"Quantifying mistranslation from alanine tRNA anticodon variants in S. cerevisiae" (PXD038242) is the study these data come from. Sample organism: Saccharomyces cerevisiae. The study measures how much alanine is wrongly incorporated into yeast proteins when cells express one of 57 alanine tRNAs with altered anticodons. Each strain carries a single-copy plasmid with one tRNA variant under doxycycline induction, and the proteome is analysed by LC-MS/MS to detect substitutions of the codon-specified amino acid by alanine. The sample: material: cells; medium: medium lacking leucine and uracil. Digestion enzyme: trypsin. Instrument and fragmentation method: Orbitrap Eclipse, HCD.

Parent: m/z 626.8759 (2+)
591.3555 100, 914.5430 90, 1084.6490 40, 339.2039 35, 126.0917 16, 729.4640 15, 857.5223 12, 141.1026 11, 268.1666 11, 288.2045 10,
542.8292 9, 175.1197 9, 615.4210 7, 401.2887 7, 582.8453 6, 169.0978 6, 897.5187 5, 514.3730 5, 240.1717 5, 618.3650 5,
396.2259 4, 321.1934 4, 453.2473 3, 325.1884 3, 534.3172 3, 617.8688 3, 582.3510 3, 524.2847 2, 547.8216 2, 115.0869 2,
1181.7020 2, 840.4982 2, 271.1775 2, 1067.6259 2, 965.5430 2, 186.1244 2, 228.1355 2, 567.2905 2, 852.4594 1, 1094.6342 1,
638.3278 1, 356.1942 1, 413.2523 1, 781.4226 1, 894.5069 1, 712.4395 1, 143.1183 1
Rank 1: APK[Acetyl]GQNTLILR
Estimated probability: 99%
Alternative assignments: none
Mass error: +5.8 ppm | Share of listed intensity explained: 98% | Backbone bonds with an ion: 10 of 10 | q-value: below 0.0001 | Precursor neutral mass: 1251.737 Da | Order not shown by the fragments: none
Fragment annotation:
ion	m/z
y1 +R	175.12
y2 +L	288.20
y3 +I	401.29
y4 +L	514.37
y5 +T	615.42
y6 +N	729.46
y7 +Q	857.52
y8 +G	914.54
y9 +K[Acetyl]	1084.65
y9 2+	542.83
y10 +P	1181.70
y10 2+	591.36
b2 +AP	169.10
b3 +K[Acetyl]	339.20
b4 +G	396.23
b5 +Q	524.28
b6 +N	638.33
b8 +TL	852.46
b9 +I	965.54
y2-NH3	271.18
y6-NH3	712.44
y7-NH3	840.50
y8-NH3	897.52
y9-NH3	1067.63
y9-NH3 2+	534.32
y10-H2O 2+	582.35
y10-NH3 2+	582.85
b3-H2O	321.19
a2	141.10
p-H2O 2+	617.87
p-NH3 2+	618.37
internal-K[Acetyl]G	228.14
internal-PK[Acetyl]-CO	240.17
internal-PK[Acetyl]	268.17
internal-PK[Acetyl]G	325.19
internal-K[Acetyl]GQ	356.19
internal-PK[Acetyl]GQ	453.25
internal-PK[Acetyl]GQN	567.29
imm K(ac)-NH3	126.09
imm K(ac)	143.12